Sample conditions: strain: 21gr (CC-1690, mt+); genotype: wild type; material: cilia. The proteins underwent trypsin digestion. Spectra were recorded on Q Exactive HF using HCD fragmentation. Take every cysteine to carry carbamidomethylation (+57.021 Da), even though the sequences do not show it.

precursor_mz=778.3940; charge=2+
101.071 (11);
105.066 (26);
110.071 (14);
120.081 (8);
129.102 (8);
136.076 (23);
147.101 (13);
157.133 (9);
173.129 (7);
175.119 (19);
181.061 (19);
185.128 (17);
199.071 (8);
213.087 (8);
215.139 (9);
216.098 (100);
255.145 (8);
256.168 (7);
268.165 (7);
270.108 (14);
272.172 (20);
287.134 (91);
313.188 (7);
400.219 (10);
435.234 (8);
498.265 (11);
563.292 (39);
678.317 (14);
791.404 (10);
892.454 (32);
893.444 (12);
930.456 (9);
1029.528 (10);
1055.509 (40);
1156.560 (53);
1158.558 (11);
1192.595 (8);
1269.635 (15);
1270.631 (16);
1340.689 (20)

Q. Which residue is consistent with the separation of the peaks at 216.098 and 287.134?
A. A difference of 71.036 is observed; it matches alanine (A), residue mass 71.037.

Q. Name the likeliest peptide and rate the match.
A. SQALTYTLDQYPR (almost certain)

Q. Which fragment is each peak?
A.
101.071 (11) Imm-Q;
105.066 (26) unknown;
110.071 (14) unknown;
120.081 (8) unknown;
129.102 (8) unknown;
136.076 (23) Imm-Y;
147.101 (13) unknown;
157.133 (9) int(AL-CO);
173.129 (7) unknown;
175.119 (19) y_1;
181.061 (19) unknown;
185.128 (17) int(AL);
199.071 (8) b_2-NH3;
213.087 (8) unknown;
215.139 (9) int(LT);
216.098 (100) b_2;
255.145 (8) y_2-NH3;
256.168 (7) unknown;
268.165 (7) unknown;
270.108 (14) b_3-NH3;
272.172 (20) y_2;
287.134 (91) b_3;
313.188 (7) int(QAL);
400.219 (10) b_4;
435.234 (8) y_3;
498.265 (11) unknown;
563.292 (39) y_4;
678.317 (14) y_5;
791.404 (10) y_6;
892.454 (32) y_7;
893.444 (12) unknown;
930.456 (9) unknown;
1029.528 (10) unknown;
1055.509 (40) y_8;
1156.560 (53) y_9;
1158.558 (11) unknown;
1192.595 (8) unknown;
1269.635 (15) y_10;
1270.631 (16) y_10 M+1;
1340.689 (20) y_11